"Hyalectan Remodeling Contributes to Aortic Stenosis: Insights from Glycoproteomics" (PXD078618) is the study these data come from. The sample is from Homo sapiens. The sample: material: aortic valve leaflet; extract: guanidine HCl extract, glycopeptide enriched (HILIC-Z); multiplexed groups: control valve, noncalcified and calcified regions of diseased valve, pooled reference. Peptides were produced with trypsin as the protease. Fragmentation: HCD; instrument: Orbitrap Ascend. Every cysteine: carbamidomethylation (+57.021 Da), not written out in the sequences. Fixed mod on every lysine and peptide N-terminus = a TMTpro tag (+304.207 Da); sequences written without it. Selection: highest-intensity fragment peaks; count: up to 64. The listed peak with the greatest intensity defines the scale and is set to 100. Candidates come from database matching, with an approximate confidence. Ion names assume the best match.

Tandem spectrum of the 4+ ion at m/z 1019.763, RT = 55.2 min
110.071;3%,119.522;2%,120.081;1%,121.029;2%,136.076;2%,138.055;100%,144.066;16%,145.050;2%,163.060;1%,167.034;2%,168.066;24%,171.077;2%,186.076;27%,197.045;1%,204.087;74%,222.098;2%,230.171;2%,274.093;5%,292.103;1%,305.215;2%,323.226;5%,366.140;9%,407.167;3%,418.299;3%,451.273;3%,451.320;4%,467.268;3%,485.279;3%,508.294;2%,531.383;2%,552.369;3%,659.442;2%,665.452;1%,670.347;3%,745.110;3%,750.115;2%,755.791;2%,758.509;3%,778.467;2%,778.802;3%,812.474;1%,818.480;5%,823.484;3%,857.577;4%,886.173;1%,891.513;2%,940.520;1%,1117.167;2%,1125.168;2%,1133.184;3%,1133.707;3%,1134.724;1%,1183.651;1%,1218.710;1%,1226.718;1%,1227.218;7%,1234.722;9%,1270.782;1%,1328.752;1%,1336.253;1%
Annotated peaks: 451.320 y1 +K | 552.369 y2 +T | 665.452 y3 +I | 418.299 b1 +L | 531.383 b2 +L | 659.442 b3 +Q | 758.509 b4 +V | 857.577 b5 +V | 1270.782 b8 +YLH | 891.513 b13-H2O++ | 138.055 oxonium HexNAc fragment | 144.066 oxonium HexNAc fragment | 168.066 oxonium HexNAc-2H2O | 186.076 oxonium HexNAc-H2O | 204.087 oxonium HexNAc | 366.140 oxonium HexHexNAc | 818.480 Y1+++ | 886.173 Y2+++ | 1227.218 Y1++ | 1328.752 Y2++ | 110.071 immonium H | 136.076 immonium Y | 305.215 intact tag
Leading candidate: LLQVVYLHSNNITK carrying about 1826 Da of N-glycan of unsettled composition, high
Precursor neutral mass: 4075.023 Da